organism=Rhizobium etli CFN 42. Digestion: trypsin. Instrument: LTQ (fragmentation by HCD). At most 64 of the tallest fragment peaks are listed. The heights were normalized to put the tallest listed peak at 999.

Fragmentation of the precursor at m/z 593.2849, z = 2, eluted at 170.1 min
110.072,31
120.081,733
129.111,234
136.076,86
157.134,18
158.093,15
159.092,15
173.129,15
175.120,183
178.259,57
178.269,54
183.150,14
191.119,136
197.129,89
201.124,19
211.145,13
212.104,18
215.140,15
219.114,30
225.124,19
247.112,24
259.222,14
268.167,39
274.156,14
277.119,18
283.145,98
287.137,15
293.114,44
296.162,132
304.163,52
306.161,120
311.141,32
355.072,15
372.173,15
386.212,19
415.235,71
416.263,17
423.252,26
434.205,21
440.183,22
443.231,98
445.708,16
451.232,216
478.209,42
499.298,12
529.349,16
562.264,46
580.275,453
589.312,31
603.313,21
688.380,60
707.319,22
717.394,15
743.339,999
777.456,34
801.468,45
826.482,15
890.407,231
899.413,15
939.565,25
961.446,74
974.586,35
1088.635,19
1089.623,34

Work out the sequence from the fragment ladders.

The precursor ion (m/z 593.2849, charge 2+) has a neutral mass of 1184.555 Da.

y series, reading in from the C-terminus, initial value water plus a proton (19.018):
y1 175.120: +156.102 = R
y2 304.163: +129.043 = E
y3 451.232: +147.069 = F
y4 580.275: +129.043 = E
y5 743.339: +163.064 = Y
y6 890.407: +147.068 = F
y7 961.446: +71.039 = A
Intact peptide (MH+) less the final y ion: 224.12 = residues left unassigned

b series, read from the N-terminus, starting from a proton (1.007):
b(n) 225.124: +224.117 = residues left unassigned
b(n) 296.162: +71.038 = A
b(n) 443.231: +147.069 = F

Result: [224.117]AFYEFER, incomplete where a mass is shown.

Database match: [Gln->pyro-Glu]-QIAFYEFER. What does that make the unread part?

- [Gln->pyro-Glu]-QI: calculated 224.116, observed 224.117
The peptide's calculated mass is 1184.550 Da.

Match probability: 0.99
Interpreted peaks: y1 (175.120), y2 (304.163), y3 (451.232), y4 (580.275), y5 (743.339), y5²⁺ (372.173), y6 (890.407), y6²⁺ (445.708), y7 (961.446), b2 (225.124), b3 (296.162), b4 (443.231), y1-NH3 (158.093), y2-NH3 (287.137), y3-NH3 (434.205), y4-H2O (562.264), a2 (197.129), a3 (268.167), a4 (415.235), internal-AF-CO (191.119), internal-AF (219.114), internal-EF (277.119), internal-FY-CO (283.145), internal-YE (293.114), internal-FY (311.141), internal-FYE (440.183), imm. F (120.081), imm. Y (136.076)